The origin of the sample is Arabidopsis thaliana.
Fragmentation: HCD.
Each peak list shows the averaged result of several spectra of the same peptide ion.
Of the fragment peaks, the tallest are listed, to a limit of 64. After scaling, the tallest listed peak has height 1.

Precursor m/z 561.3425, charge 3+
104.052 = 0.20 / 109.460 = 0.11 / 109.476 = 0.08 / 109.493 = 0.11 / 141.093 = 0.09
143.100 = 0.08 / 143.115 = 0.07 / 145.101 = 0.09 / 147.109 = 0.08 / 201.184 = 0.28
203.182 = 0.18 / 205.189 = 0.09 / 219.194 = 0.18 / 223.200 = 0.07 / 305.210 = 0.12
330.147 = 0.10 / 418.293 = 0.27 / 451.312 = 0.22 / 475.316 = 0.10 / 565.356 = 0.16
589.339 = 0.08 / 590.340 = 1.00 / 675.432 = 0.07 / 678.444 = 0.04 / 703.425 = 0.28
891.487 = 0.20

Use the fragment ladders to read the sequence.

Precursor record: m/z 561.3425 | charge 3+ | neutral mass 1681.006 Da.

Series: y; read from: C-terminus; start: water plus a proton (19.018):
y1 451.312: +432.294 = K(+304.21)
y2 565.356: +114.044 = N
y3 678.444: +113.088 = L/I
Gap from the last y ion to MH+: 1003.57 = a gap (residues unknown)

The b series is read from the N-terminus and starts from a proton (1.007):
b1 418.293: +417.286 = L/I with the terminal +304.21
b2 475.316: +57.023 = G
b3 590.340: +115.024 = D
b4 703.425: +113.085 = L/I
b6 891.487: +188.062 = tentatively G + M, or S + T, order unknown

The complement of y 678.444 lies 113.09 from b 891.487: L/I

Together the steps give (+304.21)-LGDL[188.062 Da]LLNK(+304.21), with each open stretch written as its mass. Leu and Ile weigh the same, so both are written L.

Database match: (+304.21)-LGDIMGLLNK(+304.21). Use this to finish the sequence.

Gap 188.062 -> MG (188.062)
Calculated mass 1681.006 Da; observed 1681.006 Da.

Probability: 99%
Fragment annotation: 104.052 [immonium M] | 305.210 [whole tag] | 418.293 [b(1)] | 451.312 [y(1)] | 475.316 [b(2)] | 565.356 [y(2)] | 590.340 [b(3)] | 675.432 [a(4)] | 678.444 [y(3)] | 703.425 [b(4)] | 891.487 [b(6)]